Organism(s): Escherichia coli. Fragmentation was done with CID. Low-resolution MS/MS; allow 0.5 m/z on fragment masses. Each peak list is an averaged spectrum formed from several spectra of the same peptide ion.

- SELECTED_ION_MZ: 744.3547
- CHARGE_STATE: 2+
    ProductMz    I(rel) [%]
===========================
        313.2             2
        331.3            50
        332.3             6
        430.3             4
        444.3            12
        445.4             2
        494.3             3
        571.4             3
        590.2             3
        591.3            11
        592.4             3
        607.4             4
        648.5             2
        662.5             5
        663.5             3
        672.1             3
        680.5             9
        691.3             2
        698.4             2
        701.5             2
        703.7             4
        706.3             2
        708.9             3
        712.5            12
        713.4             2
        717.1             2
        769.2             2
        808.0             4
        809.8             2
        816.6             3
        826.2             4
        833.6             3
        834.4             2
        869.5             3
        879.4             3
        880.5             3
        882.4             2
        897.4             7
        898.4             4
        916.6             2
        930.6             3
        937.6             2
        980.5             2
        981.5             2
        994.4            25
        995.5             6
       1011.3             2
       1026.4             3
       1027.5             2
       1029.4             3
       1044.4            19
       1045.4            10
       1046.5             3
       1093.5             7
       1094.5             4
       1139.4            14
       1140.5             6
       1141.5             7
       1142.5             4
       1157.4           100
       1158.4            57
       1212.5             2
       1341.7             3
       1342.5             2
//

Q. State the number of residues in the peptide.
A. 15 residues.

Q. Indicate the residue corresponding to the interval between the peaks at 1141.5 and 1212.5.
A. That is a gap of 71.0, so it matches alanine (A) (residue mass 71.0).

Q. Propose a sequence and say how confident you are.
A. GAFAM[Oxidation]GGM[Oxidation]AAFIPSK
Reliability: 0.99
Next best: -

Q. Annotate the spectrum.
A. 313.2 [y(3)-H2O], 331.3 [y(3)], 444.3 [y(4)], 445.4 [y(4) M+1], 494.3 [b(5)], 571.4 [y(11)++], 590.2 [b(7)-H2O], 591.3 [y(5)], 592.4 [y(5) M+1], 662.5 [y(6)], 680.5 [y(13)++], 826.2 [b(9)], 879.4 [b(10)-H2O], 897.4 [b(10)], 898.4 [b(10) M+1], 937.6 [y(9)], 994.4 [y(10)], 995.5 [y(10) M+1], 1026.4 [b(11)-H2O], 1027.5 [b(11)-H2O M+1], 1044.4 [b(11)], 1045.4 [b(11) M+1], 1139.4 [b(12)-H2O], 1140.5 [b(12)-H2O M+1], 1141.5 [y(11)], 1142.5 [y(11) M+1], 1157.4 [b(12)], 1158.4 [b(12) M+1], 1212.5 [y(12)]

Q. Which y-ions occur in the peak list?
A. y3, y4, y5, y6, y9, y10, y11, y12 and y13.